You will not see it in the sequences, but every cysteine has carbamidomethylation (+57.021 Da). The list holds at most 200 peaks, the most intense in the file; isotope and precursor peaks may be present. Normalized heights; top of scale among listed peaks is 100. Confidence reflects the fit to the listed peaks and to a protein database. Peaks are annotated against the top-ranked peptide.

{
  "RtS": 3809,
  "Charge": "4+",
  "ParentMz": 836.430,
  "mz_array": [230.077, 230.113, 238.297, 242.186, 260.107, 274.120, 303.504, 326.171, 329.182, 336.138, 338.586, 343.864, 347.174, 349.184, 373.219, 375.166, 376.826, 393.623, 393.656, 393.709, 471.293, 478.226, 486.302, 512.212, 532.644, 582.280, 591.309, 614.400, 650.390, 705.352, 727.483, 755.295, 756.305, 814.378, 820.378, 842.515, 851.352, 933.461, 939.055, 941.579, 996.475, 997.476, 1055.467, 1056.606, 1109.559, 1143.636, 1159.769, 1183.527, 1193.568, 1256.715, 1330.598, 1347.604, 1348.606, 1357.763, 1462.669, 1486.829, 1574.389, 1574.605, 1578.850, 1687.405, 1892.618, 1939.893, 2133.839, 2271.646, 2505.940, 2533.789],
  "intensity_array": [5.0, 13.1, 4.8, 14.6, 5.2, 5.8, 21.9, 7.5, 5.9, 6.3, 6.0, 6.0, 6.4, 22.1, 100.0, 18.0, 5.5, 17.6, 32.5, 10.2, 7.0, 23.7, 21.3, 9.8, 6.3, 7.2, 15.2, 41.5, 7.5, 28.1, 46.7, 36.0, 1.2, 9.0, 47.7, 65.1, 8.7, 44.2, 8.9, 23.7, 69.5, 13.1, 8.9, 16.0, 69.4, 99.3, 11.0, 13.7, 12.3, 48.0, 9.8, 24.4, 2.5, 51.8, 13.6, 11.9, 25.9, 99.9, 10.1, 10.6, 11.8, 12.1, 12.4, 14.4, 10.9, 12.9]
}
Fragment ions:
* 373.219 = y3+ +PTR
* 486.302 = y4+ +I
* 614.400 = y5+ +K
* 727.483 = y6+ +I
* 842.515 = y7+ +D
* 941.579 = y8+ +V
* 471.293 = y8++
* 1056.606 = y9+ +D
* 1143.636 = y10+ +S
* 1256.715 = y11+ +L
* 1357.763 = y12+ +T
* 242.186 = b2+ +LK
* 996.475 = b10+
* 1109.559 = b11+ +L
* 230.113 = int(TQ)
* 274.120 = int(SW)
* 326.171 = int(DLP)
* 375.166 = int(PNY)
* 512.212 = int(PNEGN)
* 997.476 = b10+ 13C
Candidate peptides:
  LKPNEGNGADLPNYSWTQTLSDVDIKIPTR (0.90)
Mods: none | Explained intensity: 50% | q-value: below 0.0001 | Source protein: Nuclear migration protein nudC (G4LYV3) | Protein positions: 153-182 | Taxon: Schistosoma mansoni

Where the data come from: Species of origin: Schistosoma mansoni. The study maps the proteins of the esophagus and gut of adult Schistosoma mansoni to find vaccine candidates targeted by protective immunity. Dissected esophageal fragments and male heads were compared by shotgun proteomics with the posterior third of the male body, used as a reference proteome for relative quantification. Conditions of this sample: material: esophageal fragment; time: adult, 45 days after mouse infection. Digestion of the proteins employed trypsin.